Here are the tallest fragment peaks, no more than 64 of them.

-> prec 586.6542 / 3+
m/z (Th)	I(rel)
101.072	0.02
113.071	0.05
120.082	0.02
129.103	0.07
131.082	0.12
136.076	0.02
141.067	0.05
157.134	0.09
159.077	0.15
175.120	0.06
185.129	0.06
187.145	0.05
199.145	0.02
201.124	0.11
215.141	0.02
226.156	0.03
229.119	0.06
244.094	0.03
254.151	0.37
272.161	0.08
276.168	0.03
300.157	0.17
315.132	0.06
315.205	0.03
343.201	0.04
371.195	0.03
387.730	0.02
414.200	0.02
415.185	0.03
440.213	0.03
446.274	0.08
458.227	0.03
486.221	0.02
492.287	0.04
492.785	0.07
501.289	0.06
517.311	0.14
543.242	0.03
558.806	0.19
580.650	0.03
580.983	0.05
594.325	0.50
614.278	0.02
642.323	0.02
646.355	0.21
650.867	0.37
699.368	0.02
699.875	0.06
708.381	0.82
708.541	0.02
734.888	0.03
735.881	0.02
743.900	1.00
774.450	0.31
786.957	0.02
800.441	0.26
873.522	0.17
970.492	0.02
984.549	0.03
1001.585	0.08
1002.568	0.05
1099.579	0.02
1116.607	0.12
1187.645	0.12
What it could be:
* GTLADIADQVKEAGITR - very strong
Molecular formula: C74H128N22O27 | Error: +5.0 ppm | Share of listed intensity explained: 93% | Bond coverage: 14 of 16 | Measured neutral mass: 1756.941 Da | Order not shown by the fragments: G1-T2, G14-I15
Ions assigned: 175.120 y1, 276.168 y2, 446.274 y4, 517.311 y5, 646.355 y6, 774.450 y7, 387.730 y7 2+, 873.522 y8, 1001.585 y9, 501.289 y9 2+, 1116.607 y10, 558.806 y10 2+, 1187.645 y11, 594.325 y11 2+, 650.867 y12 2+, 708.381 y13 2+, 743.900 y14 2+, 800.441 y15 2+, 159.077 b2, 272.161 b3, 343.201 b4, 458.227 b5, 984.549 y9-NH3, 492.287 y9-H2O 2+, 492.785 y9-NH3 2+, 1099.579 y10-NH3, 699.875 y13-NH3 2+, 734.888 y14-H2O 2+, 141.067 b2-H2O, 254.151 b3-H2O, 440.213 b5-H2O, 131.082 a2, 315.205 a4, 580.650 prec-H2O 3+, 580.983 prec-NH3 3+, 157.134 LA-CO internal, 185.129 LA internal, 187.145 TL-CO internal, 201.124 DI-CO internal, 215.141 TL internal, 229.119 DI internal, 244.094 DQ internal, 300.157 LAD internal, 315.132 ADQ internal, 371.195 ADIA internal, 414.200 ADQV internal, 415.185 DIAD internal, 101.072 immonium Q

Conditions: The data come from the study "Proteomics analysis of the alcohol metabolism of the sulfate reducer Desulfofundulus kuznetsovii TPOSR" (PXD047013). Species: Desulfofundulus sp. TPOSR. Sample conditions: strain: TPOSR (DSM 110707); genome: GCF_011393055.1; material: cells; treatment: lactate (20 mM) as electron donor; time: mid-exponential phase. Enzyme: trypsin. The instrument in this experiment was Orbitrap Exploris 480; ions were fragmented by HCD.